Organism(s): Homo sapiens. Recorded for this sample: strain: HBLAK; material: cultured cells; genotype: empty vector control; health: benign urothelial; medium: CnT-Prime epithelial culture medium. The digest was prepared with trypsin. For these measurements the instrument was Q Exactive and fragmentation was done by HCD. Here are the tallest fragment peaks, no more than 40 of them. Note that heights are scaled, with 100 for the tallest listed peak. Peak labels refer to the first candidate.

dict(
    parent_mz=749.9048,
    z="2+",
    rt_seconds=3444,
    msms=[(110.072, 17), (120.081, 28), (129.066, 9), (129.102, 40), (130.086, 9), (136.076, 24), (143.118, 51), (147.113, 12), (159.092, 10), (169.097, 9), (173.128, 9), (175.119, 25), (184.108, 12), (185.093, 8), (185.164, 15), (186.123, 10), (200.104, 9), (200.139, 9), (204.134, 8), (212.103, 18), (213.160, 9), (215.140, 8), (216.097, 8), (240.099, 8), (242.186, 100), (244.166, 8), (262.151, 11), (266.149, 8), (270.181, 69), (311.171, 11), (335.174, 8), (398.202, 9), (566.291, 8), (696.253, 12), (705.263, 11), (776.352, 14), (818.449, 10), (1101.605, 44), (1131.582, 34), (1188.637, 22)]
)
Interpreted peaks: 175.119 y1, 818.449 y7, 1101.605 y10, 1188.637 y11, 212.103 b2, 311.171 b3, 398.202 b4, 184.108 a2, 120.081 imm. F
Interpretation: (+57.02)-GPVSPSVSFQPLAR
P(correct): 35%
Observed mass: 1497.795 Da